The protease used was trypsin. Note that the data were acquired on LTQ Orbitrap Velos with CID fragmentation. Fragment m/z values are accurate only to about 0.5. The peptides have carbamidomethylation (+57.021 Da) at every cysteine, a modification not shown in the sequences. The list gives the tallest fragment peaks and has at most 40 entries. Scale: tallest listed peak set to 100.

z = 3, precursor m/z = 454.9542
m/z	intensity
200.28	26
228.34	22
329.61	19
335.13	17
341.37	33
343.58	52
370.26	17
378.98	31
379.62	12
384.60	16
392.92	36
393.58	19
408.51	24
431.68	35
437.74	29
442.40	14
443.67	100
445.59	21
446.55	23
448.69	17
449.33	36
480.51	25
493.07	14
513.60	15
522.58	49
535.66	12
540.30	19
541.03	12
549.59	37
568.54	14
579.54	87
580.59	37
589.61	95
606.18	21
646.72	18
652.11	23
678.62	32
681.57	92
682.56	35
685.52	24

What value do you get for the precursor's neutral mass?
Take the m/z, subtract 1.00728, multiply what remains by 3, and you get 1361.841 Da.

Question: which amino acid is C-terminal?
It is lysine (K).

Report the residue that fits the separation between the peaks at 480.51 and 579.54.
The two peaks differ by 99.03; this matches valine (V), residue mass 99.07.

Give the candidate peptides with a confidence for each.
ANK[+6.0201]LDHVVTIIK[+6.0201] - 99%

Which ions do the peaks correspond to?
343.58: b6++, 392.92: b7++, 408.51: y7++, 431.68: y11+++, 442.40: b8++, 449.33: parent-H2O+++, 480.51: y4, 493.07: b9++, 513.60: y9-H2O++, 522.58: y9++, 549.59: b10++, 579.54: y5, 580.59: y5 iso1, 589.61: y10++, 606.18: b11++, 646.72: y11++, 678.62: y6, 685.52: b6

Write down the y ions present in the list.
y4, y5, y6, y7, y9, y10 and y11.

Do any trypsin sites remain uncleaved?
The peptide contains none.

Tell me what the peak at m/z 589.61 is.
mz=589.61; ion=y10++; description=the last 10 residues (KLDHVVTIIK), charge 2+

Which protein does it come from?
Protein arginine N-methyltransferase 1 (PRMT1, Q99873), residues 132 to 143.